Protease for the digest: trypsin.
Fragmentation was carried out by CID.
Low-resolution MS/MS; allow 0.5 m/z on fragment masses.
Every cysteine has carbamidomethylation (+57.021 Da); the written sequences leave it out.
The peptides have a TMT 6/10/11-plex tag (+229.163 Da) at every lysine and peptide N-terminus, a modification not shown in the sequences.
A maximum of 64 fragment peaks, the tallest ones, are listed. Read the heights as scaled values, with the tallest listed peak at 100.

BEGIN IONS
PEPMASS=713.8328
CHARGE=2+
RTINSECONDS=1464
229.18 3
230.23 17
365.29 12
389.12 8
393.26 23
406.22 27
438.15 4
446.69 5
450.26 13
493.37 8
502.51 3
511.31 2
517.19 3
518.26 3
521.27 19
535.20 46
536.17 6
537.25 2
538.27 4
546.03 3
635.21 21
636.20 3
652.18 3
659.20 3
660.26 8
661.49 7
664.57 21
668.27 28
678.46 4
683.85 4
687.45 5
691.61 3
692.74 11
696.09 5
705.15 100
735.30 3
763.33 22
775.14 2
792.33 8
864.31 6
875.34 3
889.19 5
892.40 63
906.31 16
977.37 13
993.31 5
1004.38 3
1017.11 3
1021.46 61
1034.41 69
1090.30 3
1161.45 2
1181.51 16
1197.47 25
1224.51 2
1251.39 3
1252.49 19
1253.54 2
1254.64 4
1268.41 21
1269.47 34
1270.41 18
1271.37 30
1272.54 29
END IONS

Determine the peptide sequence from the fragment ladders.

Precursor neutral mass is 1425.651 Da (m/z 713.8328, charge state 2+).

y ions read from the C-terminal end; the starting point is water plus a proton (19.018):
y? 406.22: +387.20 = a gap (residues unknown)
y? 535.20: +128.98 = E
y? 792.33: +257.13 = a gap (could be A + W, or C(+57.02) + P, or E + Q, or R + T, in either order)
y? 906.31: +113.98 = N
y? 977.37: +71.06 = A
y? 1034.41: +57.04 = G
Subtracting the last y ion from MH+: 392.25 = Y with the terminal +229.16

b ions read from the N-terminal end; the starting point is a proton (1.007):
b1 393.26: +392.25 = Y with the terminal +229.16
b2 450.26: +57.00 = G
b3 521.27: +71.01 = A
b4 635.21: +113.94 = N
b5 763.33: +128.12 = Q
b6 892.40: +129.07 = E
b7 1021.46: +129.06 = E
b8 1181.51: +160.05 = C(+57.02)
b9 1252.49: +70.98 = A
Whole peptide (MH+, less water) minus the last b ion: 156.16 = R

The assignment is YGANQEECAR, and calculation gives its mass as 1425.651 Da.

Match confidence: 99%
Marked peaks: 705.15: precursor-H2O 2+ | 1034.41: y9 | 892.40: b6 | 1021.46: b7 | 535.20: y4 | 406.22: y3 | 393.26: b1 | 763.33: b5 | 635.21: b4 | 1252.49: b9 | 521.27: b3 | 1181.51: b8 | 906.31: y7 | 977.37: y8 | 450.26: b2 | 365.29: a1 | 792.33: y6 | 389.12: y3-NH3 | 493.37: a3 | 536.17: y4 isotope | 636.20: b4 isotope | 1004.38: b7-NH3 | 517.19: y4-H2O | 875.34: b6-NH3 | 229.18: y2-NH3 | 1224.51: a9 | 1253.54: b9 isotope